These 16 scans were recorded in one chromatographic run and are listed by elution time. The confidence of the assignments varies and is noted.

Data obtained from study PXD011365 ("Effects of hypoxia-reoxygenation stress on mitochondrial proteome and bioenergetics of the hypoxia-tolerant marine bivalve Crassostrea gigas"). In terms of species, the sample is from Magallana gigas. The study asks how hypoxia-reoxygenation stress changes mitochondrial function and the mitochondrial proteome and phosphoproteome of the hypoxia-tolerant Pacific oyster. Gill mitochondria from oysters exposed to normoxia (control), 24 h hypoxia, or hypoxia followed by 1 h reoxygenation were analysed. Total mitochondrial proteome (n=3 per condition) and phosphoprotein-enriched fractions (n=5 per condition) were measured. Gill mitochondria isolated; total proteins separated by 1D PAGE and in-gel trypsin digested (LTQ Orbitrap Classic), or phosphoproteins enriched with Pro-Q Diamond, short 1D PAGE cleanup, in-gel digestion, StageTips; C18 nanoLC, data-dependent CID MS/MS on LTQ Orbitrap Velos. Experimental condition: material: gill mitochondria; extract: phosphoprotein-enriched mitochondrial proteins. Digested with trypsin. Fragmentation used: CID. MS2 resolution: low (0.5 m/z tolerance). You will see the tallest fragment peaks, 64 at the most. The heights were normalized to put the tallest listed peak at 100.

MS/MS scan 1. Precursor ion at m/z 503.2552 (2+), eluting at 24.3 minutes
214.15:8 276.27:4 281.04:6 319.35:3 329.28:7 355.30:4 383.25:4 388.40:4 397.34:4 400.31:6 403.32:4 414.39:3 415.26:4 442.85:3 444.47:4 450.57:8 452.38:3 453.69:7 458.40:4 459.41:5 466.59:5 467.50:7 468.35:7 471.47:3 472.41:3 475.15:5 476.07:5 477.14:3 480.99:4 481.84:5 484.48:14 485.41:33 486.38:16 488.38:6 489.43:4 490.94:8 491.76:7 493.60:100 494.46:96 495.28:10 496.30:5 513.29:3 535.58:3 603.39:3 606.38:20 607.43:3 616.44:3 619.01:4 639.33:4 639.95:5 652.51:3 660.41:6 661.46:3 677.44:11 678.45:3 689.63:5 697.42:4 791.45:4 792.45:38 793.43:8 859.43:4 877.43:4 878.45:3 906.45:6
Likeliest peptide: VNDALC[+71.0371]ATK, probability 0.70
Assignments: y3 = 319.35, y5 = 606.38, y6 = 677.44, y7 = 792.45, y8 = 906.45, b2 = 214.15, b3 = 329.28, b4 = 400.31, b5 = 513.29, b8 = 859.43, y6-NH3 = 660.41, b4-NH3 = 383.25, y5 iso1 = 607.43, y6-NH3 iso1 = 661.46, y6 iso1 = 678.45, y7 iso1 = 793.43

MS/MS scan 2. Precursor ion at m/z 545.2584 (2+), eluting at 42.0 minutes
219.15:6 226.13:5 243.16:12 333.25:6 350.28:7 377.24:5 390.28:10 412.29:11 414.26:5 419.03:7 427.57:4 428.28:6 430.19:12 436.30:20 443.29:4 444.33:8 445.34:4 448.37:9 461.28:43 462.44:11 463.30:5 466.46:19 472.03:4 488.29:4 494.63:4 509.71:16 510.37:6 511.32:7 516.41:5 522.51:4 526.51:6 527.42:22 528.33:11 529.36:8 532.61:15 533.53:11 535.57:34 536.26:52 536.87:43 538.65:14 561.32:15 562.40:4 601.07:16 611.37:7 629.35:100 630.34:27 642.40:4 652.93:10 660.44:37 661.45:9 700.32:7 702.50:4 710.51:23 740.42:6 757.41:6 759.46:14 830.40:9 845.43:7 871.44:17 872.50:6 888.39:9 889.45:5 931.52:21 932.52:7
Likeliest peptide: FANQPAAHSF, probability 0.99
Assignments: y3 = 390.28, y6 = 629.35, y7 = 757.41, y8 = 871.44, y8²⁺ = 436.30, b2 = 219.15, b3 = 333.25, b7 = 700.32, y7-NH3 = 740.42, b4-NH3 = 444.33, y4 or b4 = 461.28, prec-H2O²⁺ = 536.26, y6 iso1 = 630.34, y8 iso1 = 872.50

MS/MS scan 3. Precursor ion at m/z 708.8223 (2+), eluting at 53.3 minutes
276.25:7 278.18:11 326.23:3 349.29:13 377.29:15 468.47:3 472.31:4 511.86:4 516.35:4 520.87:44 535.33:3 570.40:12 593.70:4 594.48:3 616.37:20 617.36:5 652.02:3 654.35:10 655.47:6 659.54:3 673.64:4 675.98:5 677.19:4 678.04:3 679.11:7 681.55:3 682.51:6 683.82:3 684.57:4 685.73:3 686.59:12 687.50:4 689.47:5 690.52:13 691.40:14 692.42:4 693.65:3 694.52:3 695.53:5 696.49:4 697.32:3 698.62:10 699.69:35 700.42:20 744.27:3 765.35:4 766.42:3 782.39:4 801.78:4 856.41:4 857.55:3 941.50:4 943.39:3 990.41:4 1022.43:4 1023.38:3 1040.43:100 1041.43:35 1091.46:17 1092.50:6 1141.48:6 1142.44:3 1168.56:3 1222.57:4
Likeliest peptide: GGYVPSGTYGSN[+0.9840]TR, probability 0.95
Assignments: y2 = 276.25, y5 = 535.33, y6 = 698.62, y8 = 856.41, y9 = 943.39, y10 = 1040.43, y10²⁺ = 520.87, y11²⁺ = 570.40, b3 = 278.18, b4 = 377.29, b12 = 1141.48, y7-NH3 = 782.39, y10-H2O = 1022.43, a4 = 349.29, a8 = 691.40, prec-H2O²⁺ = 699.69, y10-H2O iso1 = 1023.38, y10 iso1 = 1041.43, b12 iso1 = 1142.44

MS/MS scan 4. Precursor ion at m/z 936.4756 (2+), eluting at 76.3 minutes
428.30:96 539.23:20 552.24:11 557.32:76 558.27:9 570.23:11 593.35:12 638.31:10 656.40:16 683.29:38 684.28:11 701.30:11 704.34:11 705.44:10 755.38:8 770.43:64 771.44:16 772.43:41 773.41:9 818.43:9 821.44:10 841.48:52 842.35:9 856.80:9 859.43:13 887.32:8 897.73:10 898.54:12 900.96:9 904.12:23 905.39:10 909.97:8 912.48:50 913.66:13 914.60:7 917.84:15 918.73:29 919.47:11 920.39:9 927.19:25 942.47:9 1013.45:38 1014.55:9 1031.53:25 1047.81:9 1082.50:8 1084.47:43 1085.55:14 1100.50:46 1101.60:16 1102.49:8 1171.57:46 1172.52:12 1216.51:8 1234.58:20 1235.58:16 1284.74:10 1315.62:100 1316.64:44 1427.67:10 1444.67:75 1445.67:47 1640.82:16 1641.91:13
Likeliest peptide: [+57.0215]-AAADTTLASATANVEPVGR, probability 0.50; else AAAD[+57.0215]TTLASATANVEPVGR, probability 0.10
The fragments leave the site open.
Assignments (first sequence): y4 = 428.30, y5 = 557.32, y6 = 656.40, y7 = 770.43, y8 = 841.48, y9 = 942.47, y10 = 1013.45, y11 = 1100.50, y12 = 1171.57, y13 = 1284.74, b7 = 701.30, b8 = 772.43, b9 = 859.43, b11 = 1031.53, b13 = 1216.51, b14 = 1315.62, b15 = 1444.67, b17 = 1640.82, y5-H2O = 539.23, y6-H2O = 638.31, b6-H2O = 570.23, b7-H2O = 683.29, b8-NH3 = 755.38, b10-H2O = 912.48, b12-H2O = 1084.47, b15-NH3 = 1427.67, y5 iso1 = 558.27, b7-H2O iso1 = 684.28, y7 iso1 = 771.44, b8 iso1 = 773.41, y8 iso1 = 842.35, b10-H2O iso1 = 913.66, y10 iso1 = 1014.55, b12-H2O iso1 = 1085.55, y11 iso1 = 1101.60, y12 iso1 = 1172.52, b14 iso1 = 1316.64, b15 iso1 = 1445.67, b17 iso1 = 1641.91

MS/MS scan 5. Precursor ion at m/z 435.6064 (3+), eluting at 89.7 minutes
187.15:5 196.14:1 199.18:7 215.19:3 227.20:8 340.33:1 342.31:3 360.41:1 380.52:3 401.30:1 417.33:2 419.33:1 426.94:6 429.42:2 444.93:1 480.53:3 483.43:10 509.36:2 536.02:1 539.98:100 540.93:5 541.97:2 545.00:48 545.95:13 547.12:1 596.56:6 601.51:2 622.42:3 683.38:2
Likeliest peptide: LLILIHGN[+0.9840]GVVR, probability 0.80
Assignments: y3²⁺ = 187.15, y5 = 545.00, y8²⁺ = 426.94, y9²⁺ = 483.43, y10²⁺ = 539.98, y11²⁺ = 596.56, b2 = 227.20, b8-H2O²⁺ = 429.42, a2 = 199.18, y5 iso1 = 545.95

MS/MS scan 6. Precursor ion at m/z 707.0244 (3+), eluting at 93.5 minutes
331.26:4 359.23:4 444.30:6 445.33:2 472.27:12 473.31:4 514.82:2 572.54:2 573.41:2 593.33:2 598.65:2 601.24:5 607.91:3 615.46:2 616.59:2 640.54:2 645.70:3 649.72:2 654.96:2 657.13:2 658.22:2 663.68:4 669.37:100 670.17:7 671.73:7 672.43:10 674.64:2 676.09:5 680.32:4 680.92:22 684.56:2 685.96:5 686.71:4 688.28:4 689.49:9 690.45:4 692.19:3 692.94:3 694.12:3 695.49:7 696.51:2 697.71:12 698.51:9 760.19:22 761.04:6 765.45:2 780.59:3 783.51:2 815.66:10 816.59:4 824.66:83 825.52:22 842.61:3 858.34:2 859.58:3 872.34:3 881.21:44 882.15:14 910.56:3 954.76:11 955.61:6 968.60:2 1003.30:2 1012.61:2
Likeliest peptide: GGPFIENNFDSVVTR[+14.0157]PNNK, probability 0.75; else GGPFIENNFD[+14.0157]SVVTRPNNK, probability 0.05
The fragments leave the site open.
Assignments (first sequence): y7 = 842.61, y9²⁺ = 514.82, y10²⁺ = 572.54, y13²⁺ = 760.19, y15²⁺ = 881.21, y16²⁺ = 954.76, y17³⁺ = 669.37, b4 = 359.23, b6 = 601.24, y4 or b5 = 472.27, b15-H2O²⁺ or y14-H2O²⁺ = 815.66, y14²⁺ or b15²⁺ = 824.66

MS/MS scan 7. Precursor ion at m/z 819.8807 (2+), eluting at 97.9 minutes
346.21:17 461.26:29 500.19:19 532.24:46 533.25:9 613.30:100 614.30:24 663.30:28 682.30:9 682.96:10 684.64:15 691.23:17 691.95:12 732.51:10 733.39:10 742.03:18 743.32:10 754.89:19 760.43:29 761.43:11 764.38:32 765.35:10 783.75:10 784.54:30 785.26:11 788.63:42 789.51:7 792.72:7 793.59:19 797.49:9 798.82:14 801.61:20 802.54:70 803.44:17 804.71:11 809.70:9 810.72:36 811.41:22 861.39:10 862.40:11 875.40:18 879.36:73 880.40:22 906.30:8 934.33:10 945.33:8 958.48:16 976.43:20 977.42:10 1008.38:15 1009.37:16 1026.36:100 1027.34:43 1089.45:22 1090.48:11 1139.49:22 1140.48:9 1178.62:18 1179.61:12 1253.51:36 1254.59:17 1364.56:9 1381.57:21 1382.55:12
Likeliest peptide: [+57.0215]-VTQNLFDTMADNGR, probability 0.70
Assignments: y3 = 346.21, y4 = 461.26, y5 = 532.24, y6 = 663.30, y7 = 764.38, y8 = 879.36, y9 = 1026.36, y10 = 1139.49, y11 = 1253.51, y12 = 1381.57, y13²⁺ = 742.03, b4 = 500.19, b5 = 613.30, b6 = 760.43, b7 = 875.40, b8 = 976.43, b10 = 1178.62, y9-H2O = 1008.38, y9-NH3 = 1009.37, y12-NH3 = 1364.56, b6-NH3 = 743.32, b8-H2O = 958.48, b9-H2O = 1089.45, prec-H2O²⁺ = 810.72, y5 iso1 = 533.25, b5 iso1 = 614.30, b6 iso1 = 761.43, y7 iso1 = 765.35, y8 iso1 = 880.40, b8 iso1 = 977.42, y9 iso1 = 1027.34, y10 iso1 = 1140.48, b10 iso1 = 1179.61, y11 iso1 = 1254.59, y12 iso1 = 1382.55

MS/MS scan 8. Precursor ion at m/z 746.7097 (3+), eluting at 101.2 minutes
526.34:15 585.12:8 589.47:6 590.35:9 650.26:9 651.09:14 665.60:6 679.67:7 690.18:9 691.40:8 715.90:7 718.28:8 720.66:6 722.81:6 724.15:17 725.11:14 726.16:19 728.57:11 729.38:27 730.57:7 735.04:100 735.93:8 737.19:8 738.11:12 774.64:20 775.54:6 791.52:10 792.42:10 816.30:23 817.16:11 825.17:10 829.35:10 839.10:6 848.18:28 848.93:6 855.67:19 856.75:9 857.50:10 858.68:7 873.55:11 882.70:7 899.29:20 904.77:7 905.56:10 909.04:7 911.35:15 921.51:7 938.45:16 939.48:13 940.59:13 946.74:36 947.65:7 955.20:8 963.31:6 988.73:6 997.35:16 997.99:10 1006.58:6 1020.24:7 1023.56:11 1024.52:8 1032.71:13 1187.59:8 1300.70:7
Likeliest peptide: LINANPYGN[+0.9840]GTAIFTTNGATAR, probability 0.55; else LINANPYGNGTAIFTTN[+0.9840]GATAR, probability 0.15
The fragments leave the site open.
Assignments (first sequence): y6 = 589.47, y8 = 791.52, y9 = 938.45, y20²⁺ = 1006.58, b5 = 526.34, b12 = 1187.59, b13 = 1300.70, b13²⁺ = 651.09, b17²⁺ = 882.70, b18²⁺ = 911.35, b19²⁺ = 946.74, b21²⁺ = 1032.71, y9-NH3 = 921.51, b17-H2O²⁺ = 873.55, b21-H2O²⁺ = 1023.56

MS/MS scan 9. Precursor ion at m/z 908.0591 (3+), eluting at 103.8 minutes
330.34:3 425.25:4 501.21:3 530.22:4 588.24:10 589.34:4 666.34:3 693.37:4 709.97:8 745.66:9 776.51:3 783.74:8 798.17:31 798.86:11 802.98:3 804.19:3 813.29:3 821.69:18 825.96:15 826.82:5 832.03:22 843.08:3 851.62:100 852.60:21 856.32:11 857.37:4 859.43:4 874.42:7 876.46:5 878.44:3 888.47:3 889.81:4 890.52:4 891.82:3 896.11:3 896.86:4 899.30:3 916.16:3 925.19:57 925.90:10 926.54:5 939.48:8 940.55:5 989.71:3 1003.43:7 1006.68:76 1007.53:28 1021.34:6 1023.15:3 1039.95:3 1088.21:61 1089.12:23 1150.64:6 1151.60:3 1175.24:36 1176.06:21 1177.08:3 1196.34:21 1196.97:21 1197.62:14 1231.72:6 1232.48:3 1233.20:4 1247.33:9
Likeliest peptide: EMLC[+71.0371]YYFPDASNNDEKSPVSEGR, probability 0.75
Assignments: y8 = 859.43, y12²⁺ = 666.34, y13²⁺ = 709.97, y14²⁺ = 745.66, y15²⁺ = 802.98, y16²⁺ = 851.62, y17²⁺ = 925.19, y18²⁺ = 1006.68, y19²⁺ = 1088.21, y20²⁺ = 1175.24, y21²⁺ = 1231.72, y21³⁺ = 821.69, b6 = 874.42, b7 = 1021.34, b17²⁺ = 1039.95, b5-H2O = 693.37, b6-H2O = 856.32, b7-H2O = 1003.43, b6-H2O iso1 = 857.37

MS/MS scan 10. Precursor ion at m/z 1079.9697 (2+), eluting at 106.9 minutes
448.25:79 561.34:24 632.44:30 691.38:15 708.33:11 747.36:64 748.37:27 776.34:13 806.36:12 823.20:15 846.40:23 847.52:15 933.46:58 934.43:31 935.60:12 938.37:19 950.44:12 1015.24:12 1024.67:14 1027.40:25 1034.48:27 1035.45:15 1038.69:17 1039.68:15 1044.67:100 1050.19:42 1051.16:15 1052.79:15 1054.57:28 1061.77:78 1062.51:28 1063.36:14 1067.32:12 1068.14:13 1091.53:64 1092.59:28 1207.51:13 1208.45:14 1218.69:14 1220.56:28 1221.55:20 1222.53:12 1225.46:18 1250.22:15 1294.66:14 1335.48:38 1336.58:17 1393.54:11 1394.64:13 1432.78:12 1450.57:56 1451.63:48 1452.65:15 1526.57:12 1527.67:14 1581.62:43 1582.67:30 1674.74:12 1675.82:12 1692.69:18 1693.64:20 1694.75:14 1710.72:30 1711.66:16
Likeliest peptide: FSDNLMDDEGTSVDAISADR at M+1, probability 0.99
Assignments: y4 = 448.25, y5 = 561.34, y6 = 632.44, y7 = 747.36, y8 = 846.40, y9 = 933.46, y10 = 1034.48, y11 = 1091.53, y12 = 1220.56, y13 = 1335.48, y14 = 1450.57, y15 = 1581.62, y16 = 1694.75, b6 = 708.33, b7 = 823.20, b8 = 938.37, b9 = 1067.32, b11 = 1225.46, b14 = 1526.57, b16 = 1710.72, b6-NH3 = 691.38, b7-NH3 = 806.36, b11-H2O = 1207.51, b11-NH3 = 1208.45, b13-H2O = 1393.54, b16-H2O = 1692.69, y7 iso1 = 748.37, y8 iso1 = 847.52, y9 iso1 = 934.43, y10 iso1 = 1035.45, y11 iso1 = 1092.59, y12 iso1 = 1221.55, y13 iso1 = 1336.58, y14 iso1 = 1451.63, b14 iso1 = 1527.67, y15 iso1 = 1582.67, b16 iso1 = 1711.66

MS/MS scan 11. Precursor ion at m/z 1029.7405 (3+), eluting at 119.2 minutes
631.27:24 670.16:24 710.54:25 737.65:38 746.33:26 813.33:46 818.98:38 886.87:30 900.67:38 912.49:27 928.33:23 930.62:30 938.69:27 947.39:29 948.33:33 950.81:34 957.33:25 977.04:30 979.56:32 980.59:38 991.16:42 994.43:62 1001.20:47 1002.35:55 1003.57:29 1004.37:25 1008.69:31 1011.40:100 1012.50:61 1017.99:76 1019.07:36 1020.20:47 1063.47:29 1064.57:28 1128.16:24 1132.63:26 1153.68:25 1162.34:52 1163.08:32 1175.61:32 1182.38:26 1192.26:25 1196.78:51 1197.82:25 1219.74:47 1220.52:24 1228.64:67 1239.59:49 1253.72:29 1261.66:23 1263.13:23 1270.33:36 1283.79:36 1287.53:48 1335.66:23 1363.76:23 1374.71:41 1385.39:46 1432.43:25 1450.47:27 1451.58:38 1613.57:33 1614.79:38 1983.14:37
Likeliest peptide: YGSYC[+57.0215]PSGFSSGSIYWDDEDSYNMNGK at M+1, probability 0.90
Assignments: y7 = 813.33, y8 = 928.33, y11 = 1287.53, y13²⁺ = 818.98, y16²⁺ = 947.39, y17²⁺ = 991.16, y22²⁺ = 1228.64, b5 = 631.27, b14 = 1450.47, b15 = 1613.57, b16²⁺ = 900.67, b24²⁺ = 1385.39, b22-H2O²⁺ = 1253.72, y16-H2O²⁺ or y16-NH3²⁺ = 938.69

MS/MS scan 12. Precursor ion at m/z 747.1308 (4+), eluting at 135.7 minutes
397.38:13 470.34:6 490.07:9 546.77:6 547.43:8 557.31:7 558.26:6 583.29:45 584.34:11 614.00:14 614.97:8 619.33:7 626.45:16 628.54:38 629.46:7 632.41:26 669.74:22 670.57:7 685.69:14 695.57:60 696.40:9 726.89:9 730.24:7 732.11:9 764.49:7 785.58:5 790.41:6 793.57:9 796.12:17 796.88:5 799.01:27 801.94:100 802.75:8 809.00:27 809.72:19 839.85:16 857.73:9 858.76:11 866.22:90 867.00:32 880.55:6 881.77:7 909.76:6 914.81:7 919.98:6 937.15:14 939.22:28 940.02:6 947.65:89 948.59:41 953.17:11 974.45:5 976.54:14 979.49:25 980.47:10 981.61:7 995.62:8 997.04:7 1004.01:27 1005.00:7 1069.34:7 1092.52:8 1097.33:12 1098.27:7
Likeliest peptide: KDPEIPLGELYNNIYIHPDPD[+14.0157]YTVR, probability 0.65; else KDPEIPLGELYNNIYIHPD[+14.0157]PDYTVR, probability 0.20
The fragments leave the site open.
Assignments (first sequence): y6 = 764.49, y8 = 976.54, y9²⁺ = 557.31, y10²⁺ = 614.00, y11²⁺ = 695.57, y13²⁺ = 809.00, y14²⁺ = 866.22, y15²⁺ = 947.65, y16²⁺ = 1004.01, y18²⁺ = 1097.33, y20³⁺ = 801.94, b4 = 470.34, b5 = 583.29, b7 = 793.57, b7²⁺ = 397.38, b9 = 979.49, b10 = 1092.52, b10²⁺ = 546.77, b11²⁺ = 628.54, b12²⁺ = 685.69, b14²⁺ = 799.01, b15²⁺ = 880.55, b16²⁺ = 937.15, b5 iso1 = 584.34, b9 iso1 = 980.47

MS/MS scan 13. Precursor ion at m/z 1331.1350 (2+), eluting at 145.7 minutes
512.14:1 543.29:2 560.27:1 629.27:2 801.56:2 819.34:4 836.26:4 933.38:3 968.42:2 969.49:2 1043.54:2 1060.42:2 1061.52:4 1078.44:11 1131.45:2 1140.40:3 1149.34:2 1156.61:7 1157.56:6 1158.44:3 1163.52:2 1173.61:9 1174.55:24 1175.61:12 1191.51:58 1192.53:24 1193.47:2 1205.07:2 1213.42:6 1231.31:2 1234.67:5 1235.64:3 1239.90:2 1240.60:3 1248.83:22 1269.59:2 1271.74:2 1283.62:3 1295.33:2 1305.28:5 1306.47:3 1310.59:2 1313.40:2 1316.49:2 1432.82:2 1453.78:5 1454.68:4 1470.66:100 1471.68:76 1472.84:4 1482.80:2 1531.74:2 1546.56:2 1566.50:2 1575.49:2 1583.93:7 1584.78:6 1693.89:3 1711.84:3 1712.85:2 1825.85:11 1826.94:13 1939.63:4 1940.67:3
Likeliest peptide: SGNSDVYINQIPGGQYTNLQFQAF, probability 0.90
Assignments: y8 = 968.42, y9 = 1131.45, y11 = 1316.49, y13 = 1470.66, y15 = 1711.84, y16 = 1825.85, b8 = 836.26, b10 = 1078.44, b11 = 1191.51, y13-NH3 = 1453.78, b8-NH3 = 819.34, b9-NH3 = 933.38, b10-H2O = 1060.42, b10-NH3 = 1061.52, b11-H2O = 1173.61, b11-NH3 = 1174.55, a11 = 1163.52, b11-NH3 iso1 = 1175.61, b11 iso1 = 1192.53, y13-NH3 iso1 = 1454.68, y13 iso1 = 1471.68, y15 iso1 = 1712.85, y16 iso1 = 1826.94

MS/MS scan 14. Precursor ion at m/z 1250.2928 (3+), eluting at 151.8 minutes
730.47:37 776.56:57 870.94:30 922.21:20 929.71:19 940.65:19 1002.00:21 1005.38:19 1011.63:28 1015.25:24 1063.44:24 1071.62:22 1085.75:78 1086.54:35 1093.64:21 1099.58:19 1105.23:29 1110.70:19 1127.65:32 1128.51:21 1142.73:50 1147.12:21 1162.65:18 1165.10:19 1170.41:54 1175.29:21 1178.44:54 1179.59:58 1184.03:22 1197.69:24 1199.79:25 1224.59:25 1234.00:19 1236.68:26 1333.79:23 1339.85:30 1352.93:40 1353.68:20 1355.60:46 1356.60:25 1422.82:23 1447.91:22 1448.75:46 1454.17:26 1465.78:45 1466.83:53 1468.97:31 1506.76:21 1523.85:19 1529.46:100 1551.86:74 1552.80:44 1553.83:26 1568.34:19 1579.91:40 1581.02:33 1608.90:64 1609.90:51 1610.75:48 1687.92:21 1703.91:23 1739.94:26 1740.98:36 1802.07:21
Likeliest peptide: ELPDEDKIELAVINPAYVMGPVIN[+0.9840]GSM[+15.9949]STSSEVVK, probability 0.35
Assignments: y11 = 1127.65, y13 = 1355.60, y15 = 1551.86, y15²⁺ = 776.56, y16 = 1608.90, y17 = 1739.94, y21²⁺ = 1085.75, y22²⁺ = 1142.73, b8 = 940.65, b12 = 1352.93, b13 = 1465.78, b14 = 1579.91, b20²⁺ = 1099.58, b22²⁺ = 1197.69, b34²⁺ = 1802.07, y12-H2O = 1224.59, b11-NH3 = 1236.68, b13-H2O = 1447.91, y11 iso1 = 1128.51, y13 iso1 = 1356.60, y15 iso1 = 1552.80, b14 iso1 = 1581.02, y16 iso1 = 1609.90

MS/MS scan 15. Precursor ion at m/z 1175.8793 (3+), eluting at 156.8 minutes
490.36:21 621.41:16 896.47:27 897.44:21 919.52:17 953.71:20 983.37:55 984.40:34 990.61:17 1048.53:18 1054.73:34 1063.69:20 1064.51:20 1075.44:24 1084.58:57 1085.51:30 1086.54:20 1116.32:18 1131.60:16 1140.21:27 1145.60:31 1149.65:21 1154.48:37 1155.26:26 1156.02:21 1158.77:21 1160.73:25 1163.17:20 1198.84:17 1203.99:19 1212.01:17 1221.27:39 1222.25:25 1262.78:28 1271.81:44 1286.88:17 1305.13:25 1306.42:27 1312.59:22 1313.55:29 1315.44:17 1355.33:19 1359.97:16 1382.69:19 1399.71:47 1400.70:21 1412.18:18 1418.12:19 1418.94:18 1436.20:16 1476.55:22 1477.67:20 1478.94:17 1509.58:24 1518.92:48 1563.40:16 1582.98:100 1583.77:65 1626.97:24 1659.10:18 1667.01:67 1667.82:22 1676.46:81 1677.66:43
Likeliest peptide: GLATFSLTEDVLKDEYDDLSDLTSM[+15.9949]QMESVR at M+1, probability 0.75; else GLATFSLTEDVLKDEYDDLSDLTSMQM[+15.9949]ESVR at M+1, probability 0.10
The fragments leave the site open.
Assignments (first sequence): y5 = 621.41, y7 = 896.47, y8 = 983.37, y9 = 1084.58, y11 = 1312.59, y12 = 1399.71, y16²⁺ = 953.71, y18²⁺ = 1075.44, y24²⁺ = 1418.12, b19²⁺ = 1063.69, b22²⁺ = 1221.27, b23²⁺ = 1271.81, b24²⁺ = 1315.44, b28²⁺ = 1582.98, y12-NH3 = 1382.69, b19-H2O²⁺ = 1054.73, b23-H2O²⁺ = 1262.78, b24-H2O²⁺ = 1306.42, b30-H2O²⁺ = 1667.01, y4 or b5 = 490.36, y8 iso1 = 984.40, y9 iso1 = 1085.51, y12 iso1 = 1400.70

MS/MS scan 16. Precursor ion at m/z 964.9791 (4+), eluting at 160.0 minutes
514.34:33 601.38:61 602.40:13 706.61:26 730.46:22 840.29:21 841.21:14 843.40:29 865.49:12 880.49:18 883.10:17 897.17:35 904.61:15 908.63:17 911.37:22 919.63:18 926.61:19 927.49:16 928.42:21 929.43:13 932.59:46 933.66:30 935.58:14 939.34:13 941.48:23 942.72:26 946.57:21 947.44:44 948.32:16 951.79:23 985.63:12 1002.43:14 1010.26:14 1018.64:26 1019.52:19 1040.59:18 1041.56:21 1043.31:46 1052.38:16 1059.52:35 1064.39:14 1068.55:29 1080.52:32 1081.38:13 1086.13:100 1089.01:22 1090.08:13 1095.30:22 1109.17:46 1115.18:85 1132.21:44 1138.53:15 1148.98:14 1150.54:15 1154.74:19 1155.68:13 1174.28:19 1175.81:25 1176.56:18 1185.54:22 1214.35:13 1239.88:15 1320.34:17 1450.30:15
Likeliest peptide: LLVAHEATHTMGFAAEIAATVQSEC[+57.0215]FLNLESPIER at M+1, probability 0.50; else LLVAHEATHTMGFAAEIAATVQSEC[+57.0215]FLN[+0.9840]LESPIER, probability 0.35
Either deamidation, or the instrument picked a heavier isotope.
Assignments (first sequence): y4 = 514.34, y5 = 601.38, y6 = 730.46, y7 = 843.40, y19²⁺ = 1089.01, b17²⁺ = 897.17, b18²⁺ = 932.59, b20²⁺ = 1018.64, b21²⁺ = 1068.55, b22²⁺ = 1132.21, b23²⁺ = 1175.81, b25²⁺ = 1320.34, b27²⁺ = 1450.30, b29³⁺ = 1043.31, b30³⁺ = 1086.13, b31³⁺ = 1115.18, y5 iso1 = 602.40